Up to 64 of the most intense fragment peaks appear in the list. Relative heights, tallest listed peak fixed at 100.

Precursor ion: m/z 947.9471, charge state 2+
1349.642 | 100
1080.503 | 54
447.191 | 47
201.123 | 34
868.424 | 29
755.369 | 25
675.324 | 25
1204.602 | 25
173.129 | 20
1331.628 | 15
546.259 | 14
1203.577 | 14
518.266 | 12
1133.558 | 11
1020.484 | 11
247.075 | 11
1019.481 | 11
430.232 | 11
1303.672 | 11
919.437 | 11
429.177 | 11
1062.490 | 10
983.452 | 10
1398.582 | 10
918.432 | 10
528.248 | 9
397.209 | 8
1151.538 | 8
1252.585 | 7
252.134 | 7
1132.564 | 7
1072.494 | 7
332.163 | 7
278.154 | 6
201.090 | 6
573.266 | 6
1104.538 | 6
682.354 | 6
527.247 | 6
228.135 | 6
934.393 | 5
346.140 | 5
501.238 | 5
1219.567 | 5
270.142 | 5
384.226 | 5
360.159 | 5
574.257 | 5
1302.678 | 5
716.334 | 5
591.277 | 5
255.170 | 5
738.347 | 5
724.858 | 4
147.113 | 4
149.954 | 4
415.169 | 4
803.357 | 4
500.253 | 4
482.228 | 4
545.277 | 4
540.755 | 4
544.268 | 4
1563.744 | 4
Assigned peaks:
ion	m/z
y1	147.113
y2	278.154
y5	682.354
y7	868.424
y8	983.452
y9	1080.503
y9++	540.755
y10	1151.538
y11	1252.585
y12	1349.642
y12++	675.324
y13++	724.858
y14	1563.744
b2	201.123
b3	332.163
b4	447.191
b5	546.259
y9-H2O	1062.490
y12-H2O	1331.628
b4-H2O	429.177
b5-H2O	528.248
a2	173.129
a5	518.266
internal MD	247.075
internal LMD	360.159
internal PTAPN[Deamidated]	482.228
internal PN[Deamidated]GEK	527.247
Peptide call: SLMDVPTAPN[Deamidated]GEKFEMK (very high)
Modified residues: deamidation on N10
Chemical formula: C82H131N19O28S2
Calculated mass: 1893.8852 Da
Precursor error: -2.9 ppm
Explained intensity: 62%
Precursor neutral mass: 1893.880 Da

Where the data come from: Species of origin: Maribacter sp. MAR_2009_72. Experimental condition: strain: MAR_2009_72 (DSM 29384); material: cells; medium: HaHa_100V with 0.3 g/L casamino acids; treatment: galactose; dose: 2 g/L; time: harvest at OD600 0.25. Enzyme: trypsin. Fragmentation: HCD; instrument: Q Exactive HF.